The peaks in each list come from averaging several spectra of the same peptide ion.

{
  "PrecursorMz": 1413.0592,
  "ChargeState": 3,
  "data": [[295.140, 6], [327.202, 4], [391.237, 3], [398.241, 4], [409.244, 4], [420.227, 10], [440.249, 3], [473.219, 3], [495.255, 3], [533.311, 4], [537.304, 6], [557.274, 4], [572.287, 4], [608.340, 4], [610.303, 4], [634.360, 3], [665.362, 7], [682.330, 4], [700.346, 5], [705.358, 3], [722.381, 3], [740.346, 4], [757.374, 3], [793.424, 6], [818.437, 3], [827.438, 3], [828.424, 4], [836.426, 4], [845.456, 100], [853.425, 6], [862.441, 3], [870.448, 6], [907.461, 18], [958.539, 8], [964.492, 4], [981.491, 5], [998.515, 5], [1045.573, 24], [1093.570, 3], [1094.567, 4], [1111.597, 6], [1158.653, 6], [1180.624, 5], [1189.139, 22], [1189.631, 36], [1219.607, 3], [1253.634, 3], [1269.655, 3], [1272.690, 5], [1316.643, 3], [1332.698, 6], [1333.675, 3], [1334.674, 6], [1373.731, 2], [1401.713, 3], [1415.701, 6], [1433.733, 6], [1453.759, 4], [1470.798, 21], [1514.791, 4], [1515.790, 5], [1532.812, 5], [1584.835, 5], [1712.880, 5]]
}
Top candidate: NLVNMQGLQLTGYPATGTPPTIQQGAN[Deamidated]PTNISIPNTLMAAK
Confidence in the match: 0.98
Alternative assignments: nothing close
PTMs: deamidation on N27; Molecular formula: C184H302N50O60S2; Matched intensity: 71%; Bonds covered: 20 of 40; Protein match: Flagellar hook protein FlgE (flgE, P75937)
Matched peaks:
845.456: y8
1189.631: y23++
1045.573: y10
1470.798: y14
420.227: y4
958.539: y9
665.362: internal PPTIQQ
537.304: internal PPTIQ
1415.701: b13-NH3
1158.653: y11
1111.597: b10
793.424: y15++
853.425: b8-NH3
870.448: b8
1272.690: y12
981.491: b9-NH3
700.346: b6
998.515: b9
1180.624: y23-H2O++
327.202: b3
533.311: y5
409.244: internal PPTI
828.424: y8-NH3
557.274: internal PNTLM
572.287: b5
740.346: b7-NH3
1453.759: y14-NH3
1094.567: b10-NH3
682.330: b6-H2O
827.438: y8-H2O
757.374: b7
1093.570: b10-H2O
1269.655: b12
440.249: internal PTIQ
634.360: y6
473.219: internal VNMQ
1373.731: y13

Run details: Taxonomy: Escherichia coli. MS/MS fragmentation: HCD.